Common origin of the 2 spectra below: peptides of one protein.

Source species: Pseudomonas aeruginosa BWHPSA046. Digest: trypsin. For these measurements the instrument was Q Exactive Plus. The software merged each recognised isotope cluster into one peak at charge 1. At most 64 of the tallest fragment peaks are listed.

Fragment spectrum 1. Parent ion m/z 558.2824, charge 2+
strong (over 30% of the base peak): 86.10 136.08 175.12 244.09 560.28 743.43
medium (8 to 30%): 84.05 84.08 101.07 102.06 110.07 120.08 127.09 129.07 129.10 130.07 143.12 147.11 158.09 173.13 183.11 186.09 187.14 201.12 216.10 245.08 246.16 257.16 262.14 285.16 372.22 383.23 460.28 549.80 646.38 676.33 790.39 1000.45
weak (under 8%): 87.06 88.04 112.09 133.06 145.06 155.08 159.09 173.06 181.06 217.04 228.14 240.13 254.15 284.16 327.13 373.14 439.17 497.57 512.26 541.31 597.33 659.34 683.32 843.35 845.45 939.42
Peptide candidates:
#1 AGDEPSVVVDK (confidence 0.99)
Matched peaks:
mz,ion
743.43,y7
244.09,b3
84.08,imm K-17
372.22,y7^2+
129.10,y1-18
101.07,a2
383.23,PSVV internal
129.07,b2
460.28,y4
102.06,imm E
147.11,y1
646.38,y6
84.05,imm E-18
262.14,y2
216.10,a3
88.04,imm D
597.33,PSVVVD internal
373.14,b4

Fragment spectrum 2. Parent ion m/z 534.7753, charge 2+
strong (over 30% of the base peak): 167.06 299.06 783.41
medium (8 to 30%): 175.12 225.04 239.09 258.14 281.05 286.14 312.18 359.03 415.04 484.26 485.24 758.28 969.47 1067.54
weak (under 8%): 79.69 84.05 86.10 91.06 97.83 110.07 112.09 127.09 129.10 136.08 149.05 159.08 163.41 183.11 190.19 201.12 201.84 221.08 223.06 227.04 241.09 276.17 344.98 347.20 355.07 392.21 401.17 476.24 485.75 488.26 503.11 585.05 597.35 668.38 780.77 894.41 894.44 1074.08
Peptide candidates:
#1 VE[+57.0215]DALHATR (confidence 0.90)
Matched peaks:
mz,ion
783.41,y7
258.14,a2
485.24,y8^2+
969.47,y8
484.26,y4
175.12,y1
286.14,b2
347.20,y3
110.07,imm H
668.38,y6
476.24,y8-18^2+
401.17,b3
86.10,imm L/I
392.21,y7^2+
597.35,y5
112.09,imm R-17
276.17,y2

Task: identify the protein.
Chaperonin GroEL (groEL, P30718).

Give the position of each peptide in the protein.
VEDALHATR (396-404), AGDEPSVVVDK (458-468).

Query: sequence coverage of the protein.
The covered part amounts to 20 of 547 residues (4%).